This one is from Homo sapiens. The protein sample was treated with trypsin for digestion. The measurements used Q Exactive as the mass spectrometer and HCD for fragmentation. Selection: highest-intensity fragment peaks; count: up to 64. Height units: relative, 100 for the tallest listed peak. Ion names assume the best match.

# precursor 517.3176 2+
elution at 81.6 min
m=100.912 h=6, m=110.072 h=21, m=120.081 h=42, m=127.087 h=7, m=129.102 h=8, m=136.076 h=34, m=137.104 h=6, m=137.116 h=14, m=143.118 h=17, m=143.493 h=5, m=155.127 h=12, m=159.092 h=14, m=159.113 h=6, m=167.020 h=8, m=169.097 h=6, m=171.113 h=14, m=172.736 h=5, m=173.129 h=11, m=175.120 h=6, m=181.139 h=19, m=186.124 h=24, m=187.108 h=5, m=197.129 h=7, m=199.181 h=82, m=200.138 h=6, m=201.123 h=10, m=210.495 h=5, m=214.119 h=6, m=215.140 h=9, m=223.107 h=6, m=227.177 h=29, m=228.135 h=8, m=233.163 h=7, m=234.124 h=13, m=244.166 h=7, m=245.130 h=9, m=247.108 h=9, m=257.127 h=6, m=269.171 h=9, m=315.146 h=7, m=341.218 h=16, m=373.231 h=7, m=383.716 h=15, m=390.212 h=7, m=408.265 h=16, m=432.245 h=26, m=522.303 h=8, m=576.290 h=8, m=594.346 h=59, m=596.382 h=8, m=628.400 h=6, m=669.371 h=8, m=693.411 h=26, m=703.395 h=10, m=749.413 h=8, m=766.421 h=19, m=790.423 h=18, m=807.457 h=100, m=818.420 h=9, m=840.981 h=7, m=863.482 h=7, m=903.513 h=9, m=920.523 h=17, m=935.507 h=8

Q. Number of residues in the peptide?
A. 8 residues long.

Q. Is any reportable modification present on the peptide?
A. Yes (a heavy SILAC label on R8).

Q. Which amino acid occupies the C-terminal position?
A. Arginine (R)

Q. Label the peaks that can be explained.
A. y1 (181.139), y3 (408.265), y4 (594.346), y5 (693.411), y6 (807.457), b2 (227.177), b3 (341.218), y6-NH3 (790.423), y7-NH3 (903.513), a2 (199.181), internal-NV-CO (186.124), internal-LN-CO (200.138), internal-NV (214.119), internal-LN (228.135), internal-WQ (315.146), immonium W (159.092)

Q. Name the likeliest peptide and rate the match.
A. LLNVWQVR[+6.0201], almost certain, 99%